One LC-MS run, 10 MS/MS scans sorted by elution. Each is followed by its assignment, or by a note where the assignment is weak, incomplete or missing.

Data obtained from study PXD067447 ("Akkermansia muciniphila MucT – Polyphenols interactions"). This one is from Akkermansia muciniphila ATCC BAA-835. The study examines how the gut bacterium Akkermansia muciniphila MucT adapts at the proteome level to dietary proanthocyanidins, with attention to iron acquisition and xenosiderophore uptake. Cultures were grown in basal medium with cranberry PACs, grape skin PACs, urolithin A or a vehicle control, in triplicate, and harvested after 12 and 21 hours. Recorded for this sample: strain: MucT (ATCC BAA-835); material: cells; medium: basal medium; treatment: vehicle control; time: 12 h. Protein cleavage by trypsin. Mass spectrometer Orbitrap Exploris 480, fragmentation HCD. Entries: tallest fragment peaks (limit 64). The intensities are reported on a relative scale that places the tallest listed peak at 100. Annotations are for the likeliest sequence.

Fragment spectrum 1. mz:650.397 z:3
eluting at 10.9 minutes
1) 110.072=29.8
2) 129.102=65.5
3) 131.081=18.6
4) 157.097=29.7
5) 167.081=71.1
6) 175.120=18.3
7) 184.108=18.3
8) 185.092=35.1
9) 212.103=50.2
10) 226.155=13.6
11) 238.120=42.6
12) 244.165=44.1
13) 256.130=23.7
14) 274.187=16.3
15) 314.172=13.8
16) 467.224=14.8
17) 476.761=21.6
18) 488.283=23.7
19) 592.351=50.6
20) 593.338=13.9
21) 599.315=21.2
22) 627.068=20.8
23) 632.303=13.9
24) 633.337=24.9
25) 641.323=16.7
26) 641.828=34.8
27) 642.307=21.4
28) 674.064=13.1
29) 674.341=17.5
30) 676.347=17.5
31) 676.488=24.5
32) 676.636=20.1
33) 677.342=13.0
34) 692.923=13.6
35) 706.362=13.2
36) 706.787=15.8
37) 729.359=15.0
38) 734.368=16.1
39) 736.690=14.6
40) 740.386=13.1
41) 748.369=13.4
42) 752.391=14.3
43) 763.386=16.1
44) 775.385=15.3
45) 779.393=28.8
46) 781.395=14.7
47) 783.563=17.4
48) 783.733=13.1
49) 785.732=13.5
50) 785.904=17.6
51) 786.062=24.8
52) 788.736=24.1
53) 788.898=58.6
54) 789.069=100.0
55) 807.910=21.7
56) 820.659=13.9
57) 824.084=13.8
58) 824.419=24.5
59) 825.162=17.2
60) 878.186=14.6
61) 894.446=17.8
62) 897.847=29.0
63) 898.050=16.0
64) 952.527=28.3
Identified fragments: none
Top hit: no reliable match

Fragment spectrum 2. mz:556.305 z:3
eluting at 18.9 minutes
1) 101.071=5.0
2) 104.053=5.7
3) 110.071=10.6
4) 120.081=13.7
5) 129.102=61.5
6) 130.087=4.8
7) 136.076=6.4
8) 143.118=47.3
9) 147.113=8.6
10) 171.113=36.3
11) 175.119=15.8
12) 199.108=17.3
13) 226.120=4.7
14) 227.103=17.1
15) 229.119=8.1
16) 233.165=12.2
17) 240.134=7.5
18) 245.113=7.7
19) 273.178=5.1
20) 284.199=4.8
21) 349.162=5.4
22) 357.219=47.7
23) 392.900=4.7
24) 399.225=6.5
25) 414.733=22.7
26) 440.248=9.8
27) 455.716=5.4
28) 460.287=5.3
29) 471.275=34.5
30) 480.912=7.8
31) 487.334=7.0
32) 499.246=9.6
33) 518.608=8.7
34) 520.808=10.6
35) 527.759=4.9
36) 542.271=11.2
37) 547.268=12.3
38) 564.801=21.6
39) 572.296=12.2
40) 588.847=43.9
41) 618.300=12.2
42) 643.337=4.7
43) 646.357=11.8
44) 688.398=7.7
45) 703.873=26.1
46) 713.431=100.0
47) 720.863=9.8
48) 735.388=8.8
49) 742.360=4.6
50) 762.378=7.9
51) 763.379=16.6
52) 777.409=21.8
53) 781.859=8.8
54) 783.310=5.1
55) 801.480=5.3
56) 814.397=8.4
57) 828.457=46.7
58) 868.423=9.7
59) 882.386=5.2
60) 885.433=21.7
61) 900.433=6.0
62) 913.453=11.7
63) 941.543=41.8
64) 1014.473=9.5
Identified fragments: none
Top hit: unassigned
Several fragments fit a peptide of similar m/z: AVIDPEKIAR (2+, m/z 556.33): 171.113 (b(2)), 175.119 (y(1)), 284.199 (b(3)), 399.225 (b(4)), 487.334 (y(4)), 713.431 (y(6)), 828.457 (y(7)), 941.543 (y(8))

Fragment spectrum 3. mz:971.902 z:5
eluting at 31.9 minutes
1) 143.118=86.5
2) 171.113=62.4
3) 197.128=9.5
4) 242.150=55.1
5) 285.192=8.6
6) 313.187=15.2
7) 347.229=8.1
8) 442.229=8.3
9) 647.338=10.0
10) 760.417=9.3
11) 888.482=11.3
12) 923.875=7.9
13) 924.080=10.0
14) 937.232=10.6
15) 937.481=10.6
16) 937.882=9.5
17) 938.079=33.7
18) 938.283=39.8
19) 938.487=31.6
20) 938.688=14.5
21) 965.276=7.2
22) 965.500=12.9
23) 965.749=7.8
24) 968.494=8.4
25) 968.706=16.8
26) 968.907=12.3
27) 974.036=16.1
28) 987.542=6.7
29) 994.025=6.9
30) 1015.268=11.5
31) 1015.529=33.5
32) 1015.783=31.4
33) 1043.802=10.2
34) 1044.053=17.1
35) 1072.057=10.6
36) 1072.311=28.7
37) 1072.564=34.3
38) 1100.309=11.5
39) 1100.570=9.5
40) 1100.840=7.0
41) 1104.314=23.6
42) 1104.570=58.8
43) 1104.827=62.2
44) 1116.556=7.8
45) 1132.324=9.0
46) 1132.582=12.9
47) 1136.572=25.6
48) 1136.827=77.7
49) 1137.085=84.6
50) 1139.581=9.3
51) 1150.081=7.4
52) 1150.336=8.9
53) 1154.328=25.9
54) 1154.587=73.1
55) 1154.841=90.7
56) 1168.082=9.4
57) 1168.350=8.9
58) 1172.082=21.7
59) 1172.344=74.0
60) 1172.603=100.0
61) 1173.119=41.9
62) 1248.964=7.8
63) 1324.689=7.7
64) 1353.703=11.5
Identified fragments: none
Top hit: no peptide assigned

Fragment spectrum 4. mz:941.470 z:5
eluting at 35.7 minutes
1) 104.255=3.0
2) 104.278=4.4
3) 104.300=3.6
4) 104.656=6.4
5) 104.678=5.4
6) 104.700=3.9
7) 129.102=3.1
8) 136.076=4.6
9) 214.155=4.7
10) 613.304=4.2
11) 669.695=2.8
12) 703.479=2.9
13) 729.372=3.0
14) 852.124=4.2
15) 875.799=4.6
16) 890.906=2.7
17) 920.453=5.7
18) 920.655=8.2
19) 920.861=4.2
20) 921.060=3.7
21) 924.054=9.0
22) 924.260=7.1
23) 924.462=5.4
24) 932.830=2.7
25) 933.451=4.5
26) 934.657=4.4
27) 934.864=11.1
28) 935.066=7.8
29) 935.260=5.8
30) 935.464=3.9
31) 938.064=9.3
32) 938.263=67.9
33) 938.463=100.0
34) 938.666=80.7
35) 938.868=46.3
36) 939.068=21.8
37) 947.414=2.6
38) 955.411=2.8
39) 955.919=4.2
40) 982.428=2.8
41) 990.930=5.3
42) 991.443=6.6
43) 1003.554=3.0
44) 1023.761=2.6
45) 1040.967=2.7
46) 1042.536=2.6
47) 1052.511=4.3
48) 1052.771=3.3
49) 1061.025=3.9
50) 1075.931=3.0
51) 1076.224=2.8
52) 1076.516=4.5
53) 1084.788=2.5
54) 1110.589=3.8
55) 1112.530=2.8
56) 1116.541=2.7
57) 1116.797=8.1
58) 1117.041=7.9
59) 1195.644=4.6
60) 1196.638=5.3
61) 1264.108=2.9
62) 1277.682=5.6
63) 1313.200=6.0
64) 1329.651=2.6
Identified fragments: none
Top hit: not identified

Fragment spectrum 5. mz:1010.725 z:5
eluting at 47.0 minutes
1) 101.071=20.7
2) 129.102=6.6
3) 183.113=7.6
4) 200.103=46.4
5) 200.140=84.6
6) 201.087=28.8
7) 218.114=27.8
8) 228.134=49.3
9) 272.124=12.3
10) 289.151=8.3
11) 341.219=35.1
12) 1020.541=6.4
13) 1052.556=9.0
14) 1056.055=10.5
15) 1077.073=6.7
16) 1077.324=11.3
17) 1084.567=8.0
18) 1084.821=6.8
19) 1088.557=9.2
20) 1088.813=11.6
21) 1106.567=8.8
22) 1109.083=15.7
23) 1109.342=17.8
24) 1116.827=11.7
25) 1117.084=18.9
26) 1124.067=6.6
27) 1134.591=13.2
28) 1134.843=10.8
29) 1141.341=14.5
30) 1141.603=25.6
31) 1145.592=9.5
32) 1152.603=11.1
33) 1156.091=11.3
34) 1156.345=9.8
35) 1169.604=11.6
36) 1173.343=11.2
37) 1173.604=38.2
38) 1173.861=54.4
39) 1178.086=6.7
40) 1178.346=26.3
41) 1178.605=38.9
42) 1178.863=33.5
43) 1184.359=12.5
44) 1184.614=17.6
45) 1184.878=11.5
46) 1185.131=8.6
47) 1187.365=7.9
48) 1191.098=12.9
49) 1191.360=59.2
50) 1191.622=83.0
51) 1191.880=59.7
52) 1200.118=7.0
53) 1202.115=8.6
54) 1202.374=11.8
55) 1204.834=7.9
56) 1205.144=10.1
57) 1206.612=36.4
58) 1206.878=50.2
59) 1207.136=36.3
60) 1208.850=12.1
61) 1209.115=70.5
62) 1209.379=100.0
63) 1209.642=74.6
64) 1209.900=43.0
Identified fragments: none
Top hit: unassigned

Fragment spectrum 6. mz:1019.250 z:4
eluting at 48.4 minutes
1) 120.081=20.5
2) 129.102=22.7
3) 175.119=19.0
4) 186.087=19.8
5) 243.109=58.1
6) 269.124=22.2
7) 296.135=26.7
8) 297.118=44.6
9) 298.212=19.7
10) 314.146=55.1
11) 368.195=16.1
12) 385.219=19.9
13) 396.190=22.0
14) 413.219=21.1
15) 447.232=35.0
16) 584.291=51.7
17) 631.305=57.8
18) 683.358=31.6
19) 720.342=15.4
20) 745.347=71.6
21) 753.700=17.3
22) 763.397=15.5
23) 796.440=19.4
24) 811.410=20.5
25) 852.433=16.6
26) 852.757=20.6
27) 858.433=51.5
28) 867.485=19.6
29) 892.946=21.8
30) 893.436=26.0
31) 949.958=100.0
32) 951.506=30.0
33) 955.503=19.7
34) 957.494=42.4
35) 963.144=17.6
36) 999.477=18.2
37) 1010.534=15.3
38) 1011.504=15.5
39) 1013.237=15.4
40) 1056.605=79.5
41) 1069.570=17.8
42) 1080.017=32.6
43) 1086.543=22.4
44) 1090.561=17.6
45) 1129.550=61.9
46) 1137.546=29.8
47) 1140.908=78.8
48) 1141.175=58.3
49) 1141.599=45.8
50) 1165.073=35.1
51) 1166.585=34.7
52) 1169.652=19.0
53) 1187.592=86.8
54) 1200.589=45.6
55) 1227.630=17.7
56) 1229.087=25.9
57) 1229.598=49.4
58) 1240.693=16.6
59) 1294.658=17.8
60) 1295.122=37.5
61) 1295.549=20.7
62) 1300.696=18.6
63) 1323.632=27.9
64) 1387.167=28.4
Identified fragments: 120.081 (immonium F), 175.119 (y(1)), 631.305 (y(5)), 720.342 (b(17)³⁺), 745.347 (y(6)), 811.410 (b(13)²⁺), 858.433 (y(7)), 892.946 (b(14)²⁺), 949.958 (b(15)²⁺), 955.503 (b(8)), 957.494 (y(8)), 1080.017 (b(17)²⁺), 1086.543 (y(9)), 1129.550 (b(18)²⁺), 1165.073 (b(19)²⁺), 1187.592 (y(10)), 1200.589 (b(20)²⁺), 1229.087 (b(21)²⁺), 1229.598 (b(21)²⁺+i), 1300.696 (y(11)), 1387.167 (b(24)²⁺)
Top hit: RQGELLEEYREAFYNPYVAAGMGQITEVINPEETR via the M+1 peak (probable, 90%)
Modifications: none | Backbone bonds with an ion: 17 of 34

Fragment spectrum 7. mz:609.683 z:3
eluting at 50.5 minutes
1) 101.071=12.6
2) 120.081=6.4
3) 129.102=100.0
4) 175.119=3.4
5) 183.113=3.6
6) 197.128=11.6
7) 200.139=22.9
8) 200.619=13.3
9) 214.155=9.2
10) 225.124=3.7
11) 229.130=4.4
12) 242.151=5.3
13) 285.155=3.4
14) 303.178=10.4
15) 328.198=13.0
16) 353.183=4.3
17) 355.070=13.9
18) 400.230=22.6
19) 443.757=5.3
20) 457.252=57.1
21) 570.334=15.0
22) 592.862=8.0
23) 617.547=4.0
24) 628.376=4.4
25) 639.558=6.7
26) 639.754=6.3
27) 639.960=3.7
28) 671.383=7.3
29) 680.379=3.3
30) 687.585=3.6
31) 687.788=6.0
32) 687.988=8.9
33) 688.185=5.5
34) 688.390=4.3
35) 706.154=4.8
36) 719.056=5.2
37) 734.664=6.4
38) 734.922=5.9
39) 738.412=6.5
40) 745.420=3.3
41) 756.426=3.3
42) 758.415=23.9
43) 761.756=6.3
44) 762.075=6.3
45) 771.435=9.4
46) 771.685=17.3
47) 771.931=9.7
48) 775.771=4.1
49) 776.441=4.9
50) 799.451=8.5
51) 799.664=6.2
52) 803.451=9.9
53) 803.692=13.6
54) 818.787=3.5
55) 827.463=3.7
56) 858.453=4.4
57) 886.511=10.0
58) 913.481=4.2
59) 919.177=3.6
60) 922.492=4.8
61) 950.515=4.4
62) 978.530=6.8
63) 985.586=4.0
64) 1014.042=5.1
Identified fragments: 101.071 (immonium Q), 175.119 (y(1)), 183.113 (b(2)-NH3), 200.139 (b(2)), 285.155 (b(6)²⁺), 303.178 (y(2)), 570.334 (y(10)-H2O²⁺), 803.451 (y(7))
Top hit: KATPGNTRVVISRGSQR (favoured, 75%)

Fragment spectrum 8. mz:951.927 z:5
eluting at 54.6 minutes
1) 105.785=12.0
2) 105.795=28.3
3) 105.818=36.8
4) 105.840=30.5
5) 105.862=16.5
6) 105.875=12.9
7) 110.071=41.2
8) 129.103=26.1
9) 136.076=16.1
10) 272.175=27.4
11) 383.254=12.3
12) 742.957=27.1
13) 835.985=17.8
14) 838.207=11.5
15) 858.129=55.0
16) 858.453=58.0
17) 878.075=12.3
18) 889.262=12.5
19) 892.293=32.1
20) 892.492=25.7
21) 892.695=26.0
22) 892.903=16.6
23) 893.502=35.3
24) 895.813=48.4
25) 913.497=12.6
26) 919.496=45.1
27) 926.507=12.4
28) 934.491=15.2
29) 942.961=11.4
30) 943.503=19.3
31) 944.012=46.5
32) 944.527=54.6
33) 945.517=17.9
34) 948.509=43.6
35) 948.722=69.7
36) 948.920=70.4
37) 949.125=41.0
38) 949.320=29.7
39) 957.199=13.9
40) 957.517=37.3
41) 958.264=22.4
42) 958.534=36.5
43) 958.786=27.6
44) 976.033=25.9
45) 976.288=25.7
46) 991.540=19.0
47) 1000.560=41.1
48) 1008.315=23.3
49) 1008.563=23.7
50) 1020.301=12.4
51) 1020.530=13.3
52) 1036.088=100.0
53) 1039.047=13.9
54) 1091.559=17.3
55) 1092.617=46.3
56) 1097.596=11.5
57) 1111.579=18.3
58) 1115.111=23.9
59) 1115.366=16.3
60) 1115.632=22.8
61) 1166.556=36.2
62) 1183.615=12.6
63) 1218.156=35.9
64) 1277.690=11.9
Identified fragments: none
Top hit: unassigned

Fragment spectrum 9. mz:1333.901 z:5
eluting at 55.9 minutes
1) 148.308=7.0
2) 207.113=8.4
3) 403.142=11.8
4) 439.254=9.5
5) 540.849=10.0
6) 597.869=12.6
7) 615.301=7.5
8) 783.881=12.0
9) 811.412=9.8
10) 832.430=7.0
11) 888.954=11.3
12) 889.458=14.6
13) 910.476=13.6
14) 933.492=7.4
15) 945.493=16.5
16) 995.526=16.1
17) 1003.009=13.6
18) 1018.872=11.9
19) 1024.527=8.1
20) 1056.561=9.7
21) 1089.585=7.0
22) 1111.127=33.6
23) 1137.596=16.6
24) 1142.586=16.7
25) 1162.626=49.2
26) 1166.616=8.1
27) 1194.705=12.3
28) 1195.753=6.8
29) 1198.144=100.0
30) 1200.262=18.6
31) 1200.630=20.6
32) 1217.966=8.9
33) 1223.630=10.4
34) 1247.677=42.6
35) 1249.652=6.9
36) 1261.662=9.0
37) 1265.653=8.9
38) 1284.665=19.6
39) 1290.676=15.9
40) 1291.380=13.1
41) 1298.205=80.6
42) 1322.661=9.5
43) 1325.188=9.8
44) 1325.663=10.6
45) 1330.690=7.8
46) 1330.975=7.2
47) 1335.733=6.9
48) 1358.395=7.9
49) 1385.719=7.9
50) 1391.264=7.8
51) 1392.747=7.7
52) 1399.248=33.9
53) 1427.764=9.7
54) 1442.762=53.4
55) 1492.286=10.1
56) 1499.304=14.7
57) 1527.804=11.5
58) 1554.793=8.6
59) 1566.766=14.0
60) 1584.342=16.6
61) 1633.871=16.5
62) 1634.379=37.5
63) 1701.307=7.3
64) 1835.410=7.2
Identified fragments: none
Top hit: unassigned

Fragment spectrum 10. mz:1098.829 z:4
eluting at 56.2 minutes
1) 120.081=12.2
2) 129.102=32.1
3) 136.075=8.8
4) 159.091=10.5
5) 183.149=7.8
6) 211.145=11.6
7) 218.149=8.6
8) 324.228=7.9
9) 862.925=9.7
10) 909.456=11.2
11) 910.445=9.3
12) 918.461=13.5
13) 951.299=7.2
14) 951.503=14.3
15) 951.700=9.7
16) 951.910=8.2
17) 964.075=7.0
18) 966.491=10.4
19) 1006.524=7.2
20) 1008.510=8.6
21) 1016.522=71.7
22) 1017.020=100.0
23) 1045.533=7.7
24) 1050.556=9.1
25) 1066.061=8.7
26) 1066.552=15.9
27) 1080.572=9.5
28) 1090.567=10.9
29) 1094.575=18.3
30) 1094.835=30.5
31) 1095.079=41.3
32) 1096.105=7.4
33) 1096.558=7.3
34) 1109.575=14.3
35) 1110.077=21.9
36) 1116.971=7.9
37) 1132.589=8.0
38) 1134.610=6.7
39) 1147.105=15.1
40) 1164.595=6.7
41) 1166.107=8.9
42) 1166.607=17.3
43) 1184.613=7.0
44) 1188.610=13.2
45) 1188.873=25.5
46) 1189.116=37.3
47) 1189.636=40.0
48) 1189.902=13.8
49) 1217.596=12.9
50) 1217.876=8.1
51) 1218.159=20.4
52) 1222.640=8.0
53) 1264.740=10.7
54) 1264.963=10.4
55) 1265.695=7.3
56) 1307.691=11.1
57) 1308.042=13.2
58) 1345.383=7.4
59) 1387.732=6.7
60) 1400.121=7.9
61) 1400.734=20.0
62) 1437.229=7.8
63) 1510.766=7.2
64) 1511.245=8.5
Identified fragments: none
Top hit: unknown